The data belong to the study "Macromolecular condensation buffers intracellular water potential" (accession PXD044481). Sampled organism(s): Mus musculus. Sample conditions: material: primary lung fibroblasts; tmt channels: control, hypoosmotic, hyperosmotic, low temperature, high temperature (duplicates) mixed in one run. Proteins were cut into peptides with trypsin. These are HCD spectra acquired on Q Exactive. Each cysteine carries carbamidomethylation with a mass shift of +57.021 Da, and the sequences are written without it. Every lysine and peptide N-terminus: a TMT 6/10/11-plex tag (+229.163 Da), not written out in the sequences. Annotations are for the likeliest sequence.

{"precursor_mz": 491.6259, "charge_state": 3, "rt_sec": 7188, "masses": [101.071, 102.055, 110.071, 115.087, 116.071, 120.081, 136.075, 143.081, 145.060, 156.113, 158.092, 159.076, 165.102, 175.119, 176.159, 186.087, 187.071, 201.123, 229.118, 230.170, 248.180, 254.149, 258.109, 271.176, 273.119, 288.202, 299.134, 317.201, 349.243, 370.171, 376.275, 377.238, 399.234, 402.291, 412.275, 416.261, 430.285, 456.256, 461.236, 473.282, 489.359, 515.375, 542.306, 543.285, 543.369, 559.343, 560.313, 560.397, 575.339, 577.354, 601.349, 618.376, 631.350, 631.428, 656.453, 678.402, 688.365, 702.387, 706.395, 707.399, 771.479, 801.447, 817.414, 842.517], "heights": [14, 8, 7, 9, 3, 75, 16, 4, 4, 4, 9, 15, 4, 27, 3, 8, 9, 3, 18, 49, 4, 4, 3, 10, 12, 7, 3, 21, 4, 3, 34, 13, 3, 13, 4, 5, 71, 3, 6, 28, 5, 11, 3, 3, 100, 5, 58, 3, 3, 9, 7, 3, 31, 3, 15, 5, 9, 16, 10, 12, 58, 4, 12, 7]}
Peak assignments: 175.119 [y1 +R], 288.202 [y2 +L], 416.261 [y3 +Q], 473.282 [y4 +G], 560.313 [y5 +S], 631.350 [y6 +A], 702.387 [y7 +A], 817.414 [y8 +D], 317.201 [b1 +S], 430.285 [b2 +L], 543.369 [b3 +L], 656.453 [b4 +L], 771.479 [b5 +D], 842.517 [b6 +A], 158.092 [y1-NH3], 271.176 [y2-NH3], 399.234 [y3-NH3], 456.256 [y4-NH3], 542.306 [y5-H2O], 543.285 [y5-NH3], 412.275 [b2-H2O], 402.291 [a2], 515.375 [a3], 115.087 [int(AA-CO)], 143.081 [int(AA)], 145.060 [int(SG)], 159.076 [int(AS)], 186.087 [int(GQ)], 187.071 [int(DA)], 201.123 [int(LD-CO)], 229.118 [int(LD)], 258.109 [int(DAA)], 273.119 [int(SGQ)], 101.071 [imm Q], 230.170 [intact tag]
Proposed sequence: SLLLDAASGQLR (0.99)
Modifications: only the fixed ones | Precursor mass error: -0.2 ppm | Cleavages seen: 11 of 11 | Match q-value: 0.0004 | Protein match: Putative phospholipase B-like 2 (Plbd2, Q3TCN2) | Residues: 68-79 | Taxon: Mus musculus | Residues the ladder does not order: none